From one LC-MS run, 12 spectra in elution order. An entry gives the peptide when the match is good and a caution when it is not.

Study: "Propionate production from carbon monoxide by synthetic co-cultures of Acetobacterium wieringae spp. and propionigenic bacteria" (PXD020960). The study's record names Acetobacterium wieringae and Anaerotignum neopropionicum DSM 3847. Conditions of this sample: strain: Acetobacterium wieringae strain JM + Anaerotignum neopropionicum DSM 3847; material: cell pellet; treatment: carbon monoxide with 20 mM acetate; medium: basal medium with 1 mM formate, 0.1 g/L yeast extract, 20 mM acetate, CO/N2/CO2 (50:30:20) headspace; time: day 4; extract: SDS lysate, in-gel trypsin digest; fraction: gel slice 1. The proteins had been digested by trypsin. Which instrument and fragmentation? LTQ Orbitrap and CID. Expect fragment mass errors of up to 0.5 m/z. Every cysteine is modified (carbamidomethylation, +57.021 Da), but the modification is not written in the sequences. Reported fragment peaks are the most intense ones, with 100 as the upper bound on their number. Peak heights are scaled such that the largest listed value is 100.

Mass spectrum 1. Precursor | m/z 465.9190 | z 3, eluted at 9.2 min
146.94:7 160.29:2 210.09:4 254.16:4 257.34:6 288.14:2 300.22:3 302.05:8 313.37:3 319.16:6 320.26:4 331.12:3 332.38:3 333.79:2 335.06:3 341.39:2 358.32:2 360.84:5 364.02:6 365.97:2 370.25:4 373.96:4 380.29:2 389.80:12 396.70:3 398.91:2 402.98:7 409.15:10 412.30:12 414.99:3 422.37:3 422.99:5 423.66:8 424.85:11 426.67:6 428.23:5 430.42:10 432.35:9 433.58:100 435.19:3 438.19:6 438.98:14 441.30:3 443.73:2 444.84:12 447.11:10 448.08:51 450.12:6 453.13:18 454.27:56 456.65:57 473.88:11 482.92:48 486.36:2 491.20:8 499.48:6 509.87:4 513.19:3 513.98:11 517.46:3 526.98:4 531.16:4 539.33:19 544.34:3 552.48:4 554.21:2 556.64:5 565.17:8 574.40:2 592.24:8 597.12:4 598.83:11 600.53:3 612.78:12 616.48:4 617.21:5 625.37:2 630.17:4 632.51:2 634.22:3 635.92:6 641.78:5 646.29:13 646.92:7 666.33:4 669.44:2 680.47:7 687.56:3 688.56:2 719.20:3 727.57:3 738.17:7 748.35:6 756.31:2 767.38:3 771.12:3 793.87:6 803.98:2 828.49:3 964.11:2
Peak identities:
  447.11 y4
  544.34 y5 +P
  389.80 y7 2+ +PH
  433.58 y8 2+ +S
  482.92 y9 2+ +V
  539.33 y10 2+ +I
  612.78 y11 2+ +M(+15.99)
  409.15 y11 3+
  319.16 b3 +NGM(+15.99)
  432.35 b4 +I
  531.16 b5 +V
  473.88 y9-H2O 2+
Likeliest peptide: NGM(+15.99)IVSPHPTAKK - very high, 98%

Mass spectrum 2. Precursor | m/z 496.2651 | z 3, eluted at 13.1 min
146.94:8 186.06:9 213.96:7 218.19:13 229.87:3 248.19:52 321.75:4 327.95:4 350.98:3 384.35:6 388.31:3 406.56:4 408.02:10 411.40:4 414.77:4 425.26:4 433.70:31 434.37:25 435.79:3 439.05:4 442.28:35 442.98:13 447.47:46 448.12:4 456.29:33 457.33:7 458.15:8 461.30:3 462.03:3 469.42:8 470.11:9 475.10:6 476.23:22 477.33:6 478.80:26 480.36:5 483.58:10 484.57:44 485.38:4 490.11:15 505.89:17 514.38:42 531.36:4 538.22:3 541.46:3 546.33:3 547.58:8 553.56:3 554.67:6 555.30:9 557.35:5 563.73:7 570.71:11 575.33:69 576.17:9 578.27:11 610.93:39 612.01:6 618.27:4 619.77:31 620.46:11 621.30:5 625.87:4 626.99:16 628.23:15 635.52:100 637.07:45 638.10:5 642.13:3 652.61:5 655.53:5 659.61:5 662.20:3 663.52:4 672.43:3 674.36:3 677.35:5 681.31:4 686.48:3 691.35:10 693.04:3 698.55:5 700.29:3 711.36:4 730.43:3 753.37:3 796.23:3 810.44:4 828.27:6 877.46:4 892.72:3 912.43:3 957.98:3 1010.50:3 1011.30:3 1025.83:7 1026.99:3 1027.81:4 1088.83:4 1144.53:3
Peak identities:
  218.19 y2 +AK
  531.36 y5 +AIE
  483.58 y9 2+
  578.27 b5
  691.35 b6 +L
  828.27 b7 +H
  478.80 b8 2+ +Q
  514.38 b9 2+ +A
  570.71 b10 2+ +I
  635.52 b11 2+ +E
  470.11 b8-H2O 2+ or b8-NH3 2+
Likeliest peptide: RYSNGLHQAIEAK - high, 95%

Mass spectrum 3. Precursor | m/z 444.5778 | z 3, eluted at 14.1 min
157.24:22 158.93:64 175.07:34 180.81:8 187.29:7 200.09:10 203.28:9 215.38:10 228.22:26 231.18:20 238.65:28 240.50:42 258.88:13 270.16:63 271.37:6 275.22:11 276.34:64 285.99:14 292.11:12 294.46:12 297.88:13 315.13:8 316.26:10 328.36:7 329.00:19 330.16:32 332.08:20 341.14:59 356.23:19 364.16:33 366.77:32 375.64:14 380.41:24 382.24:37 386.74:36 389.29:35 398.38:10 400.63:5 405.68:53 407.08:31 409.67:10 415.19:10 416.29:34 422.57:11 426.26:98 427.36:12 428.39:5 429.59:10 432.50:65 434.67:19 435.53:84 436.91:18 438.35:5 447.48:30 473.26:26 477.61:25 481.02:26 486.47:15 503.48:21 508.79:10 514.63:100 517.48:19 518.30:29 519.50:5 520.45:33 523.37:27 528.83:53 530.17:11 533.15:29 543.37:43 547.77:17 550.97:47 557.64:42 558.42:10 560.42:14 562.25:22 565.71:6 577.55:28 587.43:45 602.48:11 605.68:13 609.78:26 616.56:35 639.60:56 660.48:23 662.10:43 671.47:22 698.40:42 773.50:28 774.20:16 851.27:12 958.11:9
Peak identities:
  175.07 y1 +R
  276.34 y2 +T
  389.29 y7 2+
  609.78 y11 2+
  407.08 y11 3+
  364.16 b7 2+
  528.83 b10 2+ +ETV
Likeliest peptide: IAKEIDGETVTR - high, 95%

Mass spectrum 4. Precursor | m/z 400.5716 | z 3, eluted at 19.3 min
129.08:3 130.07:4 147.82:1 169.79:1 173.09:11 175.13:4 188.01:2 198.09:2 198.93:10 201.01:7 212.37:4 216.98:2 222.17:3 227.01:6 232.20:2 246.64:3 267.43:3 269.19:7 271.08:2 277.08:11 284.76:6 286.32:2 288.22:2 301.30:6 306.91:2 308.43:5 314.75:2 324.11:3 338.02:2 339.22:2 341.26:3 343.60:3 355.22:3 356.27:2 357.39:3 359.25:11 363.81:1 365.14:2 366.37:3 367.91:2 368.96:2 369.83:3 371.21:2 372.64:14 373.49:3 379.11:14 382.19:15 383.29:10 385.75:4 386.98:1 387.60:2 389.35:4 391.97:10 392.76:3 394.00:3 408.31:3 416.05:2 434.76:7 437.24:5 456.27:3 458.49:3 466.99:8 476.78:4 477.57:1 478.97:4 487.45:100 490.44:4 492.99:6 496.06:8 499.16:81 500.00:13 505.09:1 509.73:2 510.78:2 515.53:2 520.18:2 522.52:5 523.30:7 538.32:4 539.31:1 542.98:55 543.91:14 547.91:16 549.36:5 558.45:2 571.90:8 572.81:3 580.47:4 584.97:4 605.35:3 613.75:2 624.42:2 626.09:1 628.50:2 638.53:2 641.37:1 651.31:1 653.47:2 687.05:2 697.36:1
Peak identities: none
Likeliest peptide: unknown

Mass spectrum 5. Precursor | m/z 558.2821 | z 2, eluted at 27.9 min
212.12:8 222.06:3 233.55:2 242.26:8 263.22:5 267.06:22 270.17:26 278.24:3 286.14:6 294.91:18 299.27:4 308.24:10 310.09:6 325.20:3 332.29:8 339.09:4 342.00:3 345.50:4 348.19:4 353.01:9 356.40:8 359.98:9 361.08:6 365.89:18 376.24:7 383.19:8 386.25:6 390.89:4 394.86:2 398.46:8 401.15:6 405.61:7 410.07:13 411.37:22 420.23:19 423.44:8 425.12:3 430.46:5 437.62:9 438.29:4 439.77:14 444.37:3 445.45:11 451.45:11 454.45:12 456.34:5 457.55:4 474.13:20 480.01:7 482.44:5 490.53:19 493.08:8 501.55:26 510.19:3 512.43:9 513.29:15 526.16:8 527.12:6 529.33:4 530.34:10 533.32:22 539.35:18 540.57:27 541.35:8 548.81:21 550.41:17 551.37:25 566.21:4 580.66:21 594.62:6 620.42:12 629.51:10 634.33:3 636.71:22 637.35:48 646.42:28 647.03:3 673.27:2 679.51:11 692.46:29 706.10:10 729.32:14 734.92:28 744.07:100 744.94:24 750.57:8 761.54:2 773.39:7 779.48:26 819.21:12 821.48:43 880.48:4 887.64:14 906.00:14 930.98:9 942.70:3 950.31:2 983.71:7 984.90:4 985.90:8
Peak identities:
  566.21 y5
  637.35 y6 +A
  750.57 y7 +L
  821.48 y8 +A
  411.37 y8 2+
  550.41 b5
  880.48 b8-H2O
  267.06 a2
Likeliest peptide: MYALANSFAK - moderate, 70%

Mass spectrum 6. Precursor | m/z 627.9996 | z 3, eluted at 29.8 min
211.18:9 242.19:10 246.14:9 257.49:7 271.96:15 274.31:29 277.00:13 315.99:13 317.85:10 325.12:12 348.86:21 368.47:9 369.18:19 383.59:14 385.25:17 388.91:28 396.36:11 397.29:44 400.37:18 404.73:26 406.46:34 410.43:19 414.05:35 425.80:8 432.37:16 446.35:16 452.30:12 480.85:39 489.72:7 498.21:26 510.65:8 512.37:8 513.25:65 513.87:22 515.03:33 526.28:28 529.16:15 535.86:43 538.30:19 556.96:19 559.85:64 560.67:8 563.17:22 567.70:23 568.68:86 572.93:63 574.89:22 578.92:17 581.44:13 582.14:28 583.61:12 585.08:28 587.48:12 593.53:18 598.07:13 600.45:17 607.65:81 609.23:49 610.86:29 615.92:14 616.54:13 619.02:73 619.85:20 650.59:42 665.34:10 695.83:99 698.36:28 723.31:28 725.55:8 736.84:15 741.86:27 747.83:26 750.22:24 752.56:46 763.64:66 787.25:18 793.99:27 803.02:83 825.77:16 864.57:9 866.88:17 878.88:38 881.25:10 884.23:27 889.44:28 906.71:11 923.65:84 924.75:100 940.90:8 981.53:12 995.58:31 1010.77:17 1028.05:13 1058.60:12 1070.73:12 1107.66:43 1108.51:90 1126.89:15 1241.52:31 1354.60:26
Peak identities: none
Likeliest peptide: not identified

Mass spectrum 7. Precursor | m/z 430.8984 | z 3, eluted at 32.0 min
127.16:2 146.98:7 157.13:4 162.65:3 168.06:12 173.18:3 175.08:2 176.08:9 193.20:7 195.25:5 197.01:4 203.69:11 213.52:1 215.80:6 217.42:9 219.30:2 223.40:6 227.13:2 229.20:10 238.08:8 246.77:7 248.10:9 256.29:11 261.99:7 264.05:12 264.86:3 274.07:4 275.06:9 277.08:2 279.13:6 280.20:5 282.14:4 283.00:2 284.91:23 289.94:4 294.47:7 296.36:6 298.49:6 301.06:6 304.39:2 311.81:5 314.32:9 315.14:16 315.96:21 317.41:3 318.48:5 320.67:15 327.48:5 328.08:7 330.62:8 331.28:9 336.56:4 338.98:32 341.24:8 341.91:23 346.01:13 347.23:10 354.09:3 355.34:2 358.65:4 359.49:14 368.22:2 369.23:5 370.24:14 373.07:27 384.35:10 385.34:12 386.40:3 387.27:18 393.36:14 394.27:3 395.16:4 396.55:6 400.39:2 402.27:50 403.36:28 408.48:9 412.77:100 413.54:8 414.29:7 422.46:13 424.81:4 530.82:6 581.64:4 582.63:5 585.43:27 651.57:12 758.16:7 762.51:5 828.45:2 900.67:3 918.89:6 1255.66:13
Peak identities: none
Likeliest peptide: unassigned

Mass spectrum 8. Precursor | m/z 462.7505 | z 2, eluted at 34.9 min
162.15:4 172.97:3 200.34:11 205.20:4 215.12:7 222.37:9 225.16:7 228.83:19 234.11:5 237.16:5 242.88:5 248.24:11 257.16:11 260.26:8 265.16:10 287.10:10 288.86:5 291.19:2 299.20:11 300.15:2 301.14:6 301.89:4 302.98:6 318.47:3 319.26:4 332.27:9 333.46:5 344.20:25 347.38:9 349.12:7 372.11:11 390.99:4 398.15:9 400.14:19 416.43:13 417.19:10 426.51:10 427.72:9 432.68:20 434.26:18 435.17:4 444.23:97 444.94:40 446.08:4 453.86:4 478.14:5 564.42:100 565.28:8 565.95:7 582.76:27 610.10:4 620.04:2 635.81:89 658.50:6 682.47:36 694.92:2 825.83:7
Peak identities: none
Likeliest peptide: unassigned

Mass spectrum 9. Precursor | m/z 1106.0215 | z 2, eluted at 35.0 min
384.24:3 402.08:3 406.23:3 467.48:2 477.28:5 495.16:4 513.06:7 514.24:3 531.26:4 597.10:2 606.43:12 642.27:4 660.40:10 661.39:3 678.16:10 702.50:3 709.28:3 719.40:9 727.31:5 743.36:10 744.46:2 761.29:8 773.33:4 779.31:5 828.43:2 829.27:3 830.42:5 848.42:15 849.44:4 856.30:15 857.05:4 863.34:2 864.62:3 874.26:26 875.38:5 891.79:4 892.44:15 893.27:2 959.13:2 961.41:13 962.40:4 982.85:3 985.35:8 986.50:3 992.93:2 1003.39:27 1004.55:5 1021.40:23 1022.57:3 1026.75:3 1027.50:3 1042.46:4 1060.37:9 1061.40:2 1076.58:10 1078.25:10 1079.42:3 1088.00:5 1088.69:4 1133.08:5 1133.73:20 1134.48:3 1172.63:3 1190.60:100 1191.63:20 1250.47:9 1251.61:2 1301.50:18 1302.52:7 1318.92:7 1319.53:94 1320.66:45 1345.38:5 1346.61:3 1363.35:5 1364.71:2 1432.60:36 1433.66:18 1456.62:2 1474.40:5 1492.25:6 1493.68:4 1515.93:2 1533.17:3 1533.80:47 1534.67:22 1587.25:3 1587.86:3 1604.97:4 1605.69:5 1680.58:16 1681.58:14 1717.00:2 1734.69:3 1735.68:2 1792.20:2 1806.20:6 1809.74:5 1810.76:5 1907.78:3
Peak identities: none
Likeliest peptide: unassigned

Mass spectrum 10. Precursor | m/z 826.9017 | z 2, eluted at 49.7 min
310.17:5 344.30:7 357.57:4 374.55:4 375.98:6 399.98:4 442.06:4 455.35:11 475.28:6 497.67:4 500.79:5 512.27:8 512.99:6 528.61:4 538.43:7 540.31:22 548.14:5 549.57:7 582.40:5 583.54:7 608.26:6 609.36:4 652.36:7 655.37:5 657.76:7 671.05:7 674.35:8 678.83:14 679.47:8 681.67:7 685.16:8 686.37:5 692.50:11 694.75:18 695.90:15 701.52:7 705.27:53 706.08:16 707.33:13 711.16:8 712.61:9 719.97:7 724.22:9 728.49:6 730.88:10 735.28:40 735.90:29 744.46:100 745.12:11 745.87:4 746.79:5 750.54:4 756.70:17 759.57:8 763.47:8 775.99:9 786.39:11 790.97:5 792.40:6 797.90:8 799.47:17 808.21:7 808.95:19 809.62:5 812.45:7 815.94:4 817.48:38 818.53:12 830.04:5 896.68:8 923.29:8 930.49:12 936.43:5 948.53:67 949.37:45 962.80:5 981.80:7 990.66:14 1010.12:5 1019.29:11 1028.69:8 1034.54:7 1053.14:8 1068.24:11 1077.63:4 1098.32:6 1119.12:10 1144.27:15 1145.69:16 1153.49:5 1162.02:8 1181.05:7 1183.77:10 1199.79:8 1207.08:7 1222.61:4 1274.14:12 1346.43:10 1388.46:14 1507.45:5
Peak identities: none
Likeliest peptide: unknown

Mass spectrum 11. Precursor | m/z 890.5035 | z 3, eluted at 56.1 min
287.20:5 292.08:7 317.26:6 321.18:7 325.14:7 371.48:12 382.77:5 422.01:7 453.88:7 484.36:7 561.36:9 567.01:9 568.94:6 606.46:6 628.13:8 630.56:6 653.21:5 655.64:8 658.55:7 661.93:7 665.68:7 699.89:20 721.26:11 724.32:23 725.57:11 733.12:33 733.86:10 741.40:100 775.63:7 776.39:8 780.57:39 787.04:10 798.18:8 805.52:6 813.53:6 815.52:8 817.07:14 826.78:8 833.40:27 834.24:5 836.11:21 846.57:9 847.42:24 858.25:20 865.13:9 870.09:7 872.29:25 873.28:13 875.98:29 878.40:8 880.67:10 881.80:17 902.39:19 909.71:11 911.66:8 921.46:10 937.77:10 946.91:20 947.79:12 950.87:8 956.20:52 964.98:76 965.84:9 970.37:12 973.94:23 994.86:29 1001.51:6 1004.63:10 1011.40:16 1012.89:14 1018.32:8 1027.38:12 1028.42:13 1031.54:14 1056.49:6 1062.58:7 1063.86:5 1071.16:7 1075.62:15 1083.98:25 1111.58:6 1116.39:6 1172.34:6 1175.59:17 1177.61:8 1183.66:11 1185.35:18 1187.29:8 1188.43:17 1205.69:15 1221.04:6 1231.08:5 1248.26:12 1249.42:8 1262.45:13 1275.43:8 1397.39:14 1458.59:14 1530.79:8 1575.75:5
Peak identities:
  317.26 y3 +AVK
  741.40 y7
  1011.40 y10 +NGV
  733.12 y14 2+
  833.40 y16 2+ +SL
  1027.38 y19 2+ +QLF
  1083.98 y20 2+ +L
  1183.66 y22 2+ +SL
  1248.26 y23 2+ +E
  858.25 b8
  1205.69 b11 +FSL
  1530.79 b14 +PLD
  964.98 b18 2+
  1071.16 b20 2+ +PD
  1262.45 b24 2+
  780.57 y15-H2O 2+
  1188.43 b11-NH3
  956.20 b18-H2O 2+
  1004.63 b19-H2O 2+
  1177.61 b22 2+ or a11
Likeliest peptide: SSESLLQLFSLPLDKNGVPDLVAVK - high, 95%

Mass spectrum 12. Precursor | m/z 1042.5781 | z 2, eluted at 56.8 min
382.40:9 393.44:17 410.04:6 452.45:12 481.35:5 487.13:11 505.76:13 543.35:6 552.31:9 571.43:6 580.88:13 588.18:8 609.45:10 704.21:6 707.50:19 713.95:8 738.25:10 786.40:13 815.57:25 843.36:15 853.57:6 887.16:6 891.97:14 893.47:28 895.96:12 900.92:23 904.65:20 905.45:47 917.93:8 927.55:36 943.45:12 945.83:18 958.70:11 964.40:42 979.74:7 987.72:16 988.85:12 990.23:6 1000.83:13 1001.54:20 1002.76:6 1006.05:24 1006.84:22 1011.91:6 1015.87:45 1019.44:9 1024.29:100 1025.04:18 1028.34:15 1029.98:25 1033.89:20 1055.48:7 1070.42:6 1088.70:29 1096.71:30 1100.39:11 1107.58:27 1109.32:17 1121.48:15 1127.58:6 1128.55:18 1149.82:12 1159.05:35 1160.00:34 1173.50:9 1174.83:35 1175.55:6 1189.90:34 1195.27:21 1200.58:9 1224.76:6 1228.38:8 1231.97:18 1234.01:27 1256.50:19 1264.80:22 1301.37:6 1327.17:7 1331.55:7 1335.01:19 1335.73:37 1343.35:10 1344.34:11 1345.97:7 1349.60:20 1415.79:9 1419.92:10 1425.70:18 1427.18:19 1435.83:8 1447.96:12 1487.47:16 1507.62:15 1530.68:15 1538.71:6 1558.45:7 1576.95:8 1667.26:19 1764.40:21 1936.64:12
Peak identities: none
Likeliest peptide: no confident match